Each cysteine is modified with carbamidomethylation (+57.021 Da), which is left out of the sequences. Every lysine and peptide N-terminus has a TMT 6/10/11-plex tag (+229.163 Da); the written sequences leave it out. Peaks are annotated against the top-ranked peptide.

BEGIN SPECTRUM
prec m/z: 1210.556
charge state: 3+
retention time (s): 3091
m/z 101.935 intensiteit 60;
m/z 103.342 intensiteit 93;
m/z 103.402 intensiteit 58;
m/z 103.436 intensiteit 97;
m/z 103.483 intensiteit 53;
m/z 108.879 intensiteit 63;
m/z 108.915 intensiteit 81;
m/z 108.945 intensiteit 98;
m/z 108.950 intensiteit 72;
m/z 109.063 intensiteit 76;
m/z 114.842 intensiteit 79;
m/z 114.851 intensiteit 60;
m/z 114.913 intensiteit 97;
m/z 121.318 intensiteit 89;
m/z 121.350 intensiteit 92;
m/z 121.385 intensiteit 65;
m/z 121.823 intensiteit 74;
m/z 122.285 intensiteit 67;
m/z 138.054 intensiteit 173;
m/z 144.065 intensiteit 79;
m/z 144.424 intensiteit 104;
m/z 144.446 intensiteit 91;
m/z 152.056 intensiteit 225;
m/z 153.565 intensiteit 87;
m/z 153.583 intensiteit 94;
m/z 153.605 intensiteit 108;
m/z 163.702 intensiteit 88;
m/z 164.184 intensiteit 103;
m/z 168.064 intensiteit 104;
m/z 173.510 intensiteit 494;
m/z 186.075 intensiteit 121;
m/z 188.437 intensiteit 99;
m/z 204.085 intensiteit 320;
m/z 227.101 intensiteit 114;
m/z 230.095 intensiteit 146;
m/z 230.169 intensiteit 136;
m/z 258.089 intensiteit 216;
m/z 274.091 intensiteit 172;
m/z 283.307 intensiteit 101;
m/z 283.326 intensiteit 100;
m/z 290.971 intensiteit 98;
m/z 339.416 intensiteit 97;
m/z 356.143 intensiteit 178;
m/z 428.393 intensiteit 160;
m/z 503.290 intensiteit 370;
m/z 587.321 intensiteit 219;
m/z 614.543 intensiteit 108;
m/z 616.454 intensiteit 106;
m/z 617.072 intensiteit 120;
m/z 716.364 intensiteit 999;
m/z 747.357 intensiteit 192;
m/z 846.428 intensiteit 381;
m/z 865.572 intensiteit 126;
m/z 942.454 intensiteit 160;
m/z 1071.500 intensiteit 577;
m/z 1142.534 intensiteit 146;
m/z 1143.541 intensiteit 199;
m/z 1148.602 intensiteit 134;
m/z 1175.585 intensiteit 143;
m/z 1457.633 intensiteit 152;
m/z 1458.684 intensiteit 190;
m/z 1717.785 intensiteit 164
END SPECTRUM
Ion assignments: 503.290 = y4+; 747.357 = y6+ +ED; 846.428 = y7+ +V; 1175.585 = y10+ +TEV; 1458.684 = y13+ +PAD; 587.321 = b3+ +EEV; 716.364 = b4+ +E; 942.454 = b6+ +PE; 1071.500 = b7+ +E; 1142.534 = b8+ +A; 1457.633 = b11+ +EEG; 356.143 = internal EPE; 230.169 = tag ion; 1143.541 = b8+ iso1
Ranked matches:
  EEVEPEEAEEGISEQPCPADTEVVEDSLRQ: probable, 90%
Mods: only the fixed ones; Calculated mass: 3628.6413 Da; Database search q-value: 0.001; Protein's organism: Homo sapiens; Specificity: one end was not made by the enzyme

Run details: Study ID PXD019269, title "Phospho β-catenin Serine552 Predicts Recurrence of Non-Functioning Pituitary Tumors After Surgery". Taxon: Homo sapiens. Sample conditions: material: pituitary tumour tissue; clinical group: non-functioning pituitary tumour; extract: TiO2 phosphopeptide enrichment; tmt channels: non-invasive/non-recurrent (126), invasive (127, 129), recurrent (130); fraction: bRPLC fraction 4. Proteolysis was carried out with trypsin. Recorded with HCD fragmentation (instrument: LTQ Orbitrap).